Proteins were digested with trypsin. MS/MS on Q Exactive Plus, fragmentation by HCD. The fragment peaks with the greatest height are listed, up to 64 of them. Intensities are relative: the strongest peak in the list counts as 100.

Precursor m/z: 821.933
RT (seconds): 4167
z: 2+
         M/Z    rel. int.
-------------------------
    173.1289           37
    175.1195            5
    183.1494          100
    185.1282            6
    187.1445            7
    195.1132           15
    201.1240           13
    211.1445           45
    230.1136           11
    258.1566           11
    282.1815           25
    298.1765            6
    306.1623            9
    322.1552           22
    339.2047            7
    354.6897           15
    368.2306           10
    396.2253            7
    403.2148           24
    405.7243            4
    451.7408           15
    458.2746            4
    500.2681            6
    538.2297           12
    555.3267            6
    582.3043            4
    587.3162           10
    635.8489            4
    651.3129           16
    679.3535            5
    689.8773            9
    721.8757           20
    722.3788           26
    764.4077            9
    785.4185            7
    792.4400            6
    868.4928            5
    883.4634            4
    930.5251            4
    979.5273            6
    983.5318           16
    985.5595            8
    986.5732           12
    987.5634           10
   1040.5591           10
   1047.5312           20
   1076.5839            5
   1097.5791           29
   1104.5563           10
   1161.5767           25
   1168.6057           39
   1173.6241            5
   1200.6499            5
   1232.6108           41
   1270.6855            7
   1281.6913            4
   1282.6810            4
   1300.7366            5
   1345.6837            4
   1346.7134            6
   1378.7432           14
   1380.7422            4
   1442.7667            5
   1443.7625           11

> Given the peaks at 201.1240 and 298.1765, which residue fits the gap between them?
Between the peaks lies a gap of 97.0525, matching proline (P), for which the residue mass is 97.0528.

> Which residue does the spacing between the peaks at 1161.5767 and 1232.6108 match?
Between the peaks lies a gap of 71.0341, matching alanine (A), for which the residue mass is 71.0371.

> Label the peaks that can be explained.
175.12 -> y1, 322.16 -> y2, 538.23 -> y4, 651.31 -> y5, 1047.53 -> y8, 1104.56 -> y9, 1161.58 -> y10, 1232.61 -> y11, 721.88 -> y13 2+, 201.12 -> b2, 298.18 -> b3, 258.16 -> y2-CH4SO, 587.32 -> y5-CH4SO, 983.53 -> y8-CH4SO, 1040.56 -> y9-CH4SO, 1097.58 -> y10-CH4SO, 1168.61 -> y11-CH4SO, 1281.69 -> y12-CH4SO, 1378.74 -> y13-CH4SO, 689.88 -> y13-CH4SO 2+, 173.13 -> a2, 282.18 -> int(PIA), 339.20 -> int(PIAG), 396.23 -> int(PIAGG), 722.38 -> y13 2+ M+1

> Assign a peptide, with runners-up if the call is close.
  TVPIAGGPWLITDM[Oxidation]R 99%

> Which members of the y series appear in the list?
y1, y2, y4, y5, y8, y9, y10, y11 and y13.